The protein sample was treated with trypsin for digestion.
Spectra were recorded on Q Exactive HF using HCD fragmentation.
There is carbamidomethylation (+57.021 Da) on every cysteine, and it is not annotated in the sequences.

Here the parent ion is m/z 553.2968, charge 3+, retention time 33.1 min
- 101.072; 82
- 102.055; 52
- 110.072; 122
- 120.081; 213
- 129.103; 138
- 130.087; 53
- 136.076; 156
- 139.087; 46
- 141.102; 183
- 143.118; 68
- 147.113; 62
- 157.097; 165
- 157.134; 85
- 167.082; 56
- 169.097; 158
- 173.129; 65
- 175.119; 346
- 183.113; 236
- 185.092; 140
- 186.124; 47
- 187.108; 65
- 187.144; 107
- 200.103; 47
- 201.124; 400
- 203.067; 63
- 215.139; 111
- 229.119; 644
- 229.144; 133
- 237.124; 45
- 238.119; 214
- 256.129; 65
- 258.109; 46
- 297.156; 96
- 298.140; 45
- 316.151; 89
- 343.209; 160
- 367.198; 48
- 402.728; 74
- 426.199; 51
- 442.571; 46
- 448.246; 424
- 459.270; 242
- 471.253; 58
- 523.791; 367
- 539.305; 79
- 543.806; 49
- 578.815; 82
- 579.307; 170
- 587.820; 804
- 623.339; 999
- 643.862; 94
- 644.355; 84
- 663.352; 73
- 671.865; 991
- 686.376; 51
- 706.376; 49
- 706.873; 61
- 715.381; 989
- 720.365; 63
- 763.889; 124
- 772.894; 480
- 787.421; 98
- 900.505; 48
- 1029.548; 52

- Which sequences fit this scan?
  LDSPAQELTFGRPAR
Confidence: 0.99

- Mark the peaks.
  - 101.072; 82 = imm Q
- 102.055; 52 = imm E
- 110.072; 122 = ?
- 120.081; 213 = imm F
- 129.103; 138 = ?
- 130.087; 53 = ?
- 136.076; 156 = ?
- 139.087; 46 = ?
- 141.102; 183 = PA-CO internal
- 143.118; 68 = ?
- 147.113; 62 = ?
- 157.097; 165 = SP-CO internal
- 157.134; 85 = ?
- 167.082; 56 = SP-H2O internal
- 169.097; 158 = PA internal
- 173.129; 65 = ?
- 175.119; 346 = y1
- 183.113; 236 = ?
- 185.092; 140 = SP internal
- 186.124; 47 = ?
- 187.108; 65 = ?
- 187.144; 107 = LT-CO internal
- 200.103; 47 = AQ internal
- 201.124; 400 = a2
- 203.067; 63 = DS internal
- 215.139; 111 = LT internal
- 229.119; 644 = b2
- 229.144; 133 = ?
- 237.124; 45 = ?
- 238.119; 214 = SPA-H2O internal
- 256.129; 65 = SPA internal
- 258.109; 46 = QE internal
- 297.156; 96 = PAQ internal
- 298.140; 45 = b3-H2O
- 316.151; 89 = b3
- 343.209; 160 = y3
- 367.198; 48 = ?
- 402.728; 74 = y7 2+
- 426.199; 51 = PAQE internal
- 442.571; 46 = ?
- 448.246; 424 = y12 3+
- 459.270; 242 = y8 2+
- 471.253; 58 = ?
- 523.791; 367 = y9 2+
- 539.305; 79 = y5-NH3
- 543.806; 49 = ?
- 578.815; 82 = y10-H2O 2+
- 579.307; 170 = y10-NH3 2+
- 587.820; 804 = y10 2+
- 623.339; 999 = y11 2+
- 643.862; 94 = ?
- 644.355; 84 = ?
- 663.352; 73 = y12-NH3 2+
- 671.865; 991 = y12 2+
- 686.376; 51 = y6-NH3
- 706.376; 49 = y13-H2O 2+
- 706.873; 61 = y13-H2O 2+ iso1
- 715.381; 989 = y13 2+
- 720.365; 63 = ?
- 763.889; 124 = y14-H2O 2+
- 772.894; 480 = y14 2+
- 787.421; 98 = y7-NH3
- 900.505; 48 = y8-NH3
- 1029.548; 52 = y9-NH3